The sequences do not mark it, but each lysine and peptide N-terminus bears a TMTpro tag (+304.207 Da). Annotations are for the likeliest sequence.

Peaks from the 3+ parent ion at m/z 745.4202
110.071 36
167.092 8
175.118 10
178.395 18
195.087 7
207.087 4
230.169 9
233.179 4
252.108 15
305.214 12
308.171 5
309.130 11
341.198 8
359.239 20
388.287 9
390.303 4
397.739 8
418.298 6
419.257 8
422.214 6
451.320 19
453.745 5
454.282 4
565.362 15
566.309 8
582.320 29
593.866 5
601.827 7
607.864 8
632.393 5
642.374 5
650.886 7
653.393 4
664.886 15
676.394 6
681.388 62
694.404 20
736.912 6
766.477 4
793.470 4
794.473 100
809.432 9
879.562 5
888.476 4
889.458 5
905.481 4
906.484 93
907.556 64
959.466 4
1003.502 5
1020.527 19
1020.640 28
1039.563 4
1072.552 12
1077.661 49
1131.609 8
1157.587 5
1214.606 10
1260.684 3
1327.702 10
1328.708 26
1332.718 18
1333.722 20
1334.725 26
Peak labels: 110.071 = immonium H; 167.092 = int GH-28; 195.087 = int GH; 252.108 = int HN; 305.214 = tag ion; 308.171 = int IGH; 309.130 = int GHN; 419.257 = b1; 422.214 = int IGHN; 451.320 = y1; 453.745 = y5^2; 565.362 = y2; 582.320 = b2; 607.864 = b8^2; 653.393 = a3; 664.886 = b9^2; 676.394 = y3-18; 681.388 = b3; 694.404 = y3; 766.477 = a4; 794.473 = b4; 809.432 = y4; 879.562 = a5; 888.476 = y5-18; 889.458 = y5-17; 906.484 = y5; 907.556 = b5; 1003.502 = y6-17; 1020.527 = y6; 1020.640 = b6; 1077.661 = b7; 1157.587 = y7; 1214.606 = y8; 1327.702 = y9
Top candidate: NYVIIIGHNPDENK
Reliability: confident, 99%
Mods: only the fixed ones; Formula: C88[13C]14H162N22[15N]4O29; Monoisotopic mass: 2233.2352 Da; Intensity explained: 72%; Bonds covered: 13 of 13; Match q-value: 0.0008; Observed mass: 2233.239 Da; Stretches of unproven order: none

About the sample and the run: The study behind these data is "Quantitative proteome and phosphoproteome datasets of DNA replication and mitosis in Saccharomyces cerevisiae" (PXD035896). The sample analysed here came from Saccharomyces cerevisiae. The study profiles proteome and phosphoproteome changes during S-phase progression and mitotic arrest in budding yeast. Triplicate cultures were synchronized in G1 with alpha factor and released into fresh medium (harvested at 30 and 40 min, early and late S-phase) or into nocodazole (harvested at 90 min, mitotic arrest). Samples were multiplexed with TMT isobaric tags. Proteolysis was carried out with trypsin. Method used for fragmentation: HCD.